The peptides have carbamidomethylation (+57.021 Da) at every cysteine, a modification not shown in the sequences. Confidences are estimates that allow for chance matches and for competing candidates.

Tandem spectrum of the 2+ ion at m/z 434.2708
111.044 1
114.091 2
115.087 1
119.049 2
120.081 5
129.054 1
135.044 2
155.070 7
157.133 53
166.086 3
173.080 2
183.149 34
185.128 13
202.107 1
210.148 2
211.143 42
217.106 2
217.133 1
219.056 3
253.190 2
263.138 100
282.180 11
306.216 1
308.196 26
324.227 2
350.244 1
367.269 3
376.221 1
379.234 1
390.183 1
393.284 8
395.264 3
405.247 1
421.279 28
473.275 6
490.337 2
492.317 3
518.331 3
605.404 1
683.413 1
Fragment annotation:
- 120.081: imm. F
- 157.133: a2
- 166.086: y1
- 183.149: int LP-CO
- 185.128: b2
- 211.143: int LP
- 263.138: y2
- 282.180: b3
- 308.196: int PIP
- 324.227: int LPI
- 367.269: a4
- 376.221: y3
- 395.264: b4
- 421.279: int LPIP
- 473.275: y4
- 492.317: b5
- 518.331: int PIPLP
- 605.404: b6
- 683.413: y6
Top hit: ALPIPLPF (confident, 99%)
Modifications: none | Formula: C45H70N8O9 | Theoretical neutral mass: 866.5266 Da | Precursor mass error: +0.5 ppm | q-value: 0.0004

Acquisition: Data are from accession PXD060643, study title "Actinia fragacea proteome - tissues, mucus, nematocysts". Origin (species): Actinia fragacea. The sample: extract: SDT buffer protein extract, trypsin digest. The proteins underwent trypsin digestion. The mass spectrometer used for acquisition was Q Exactive HF.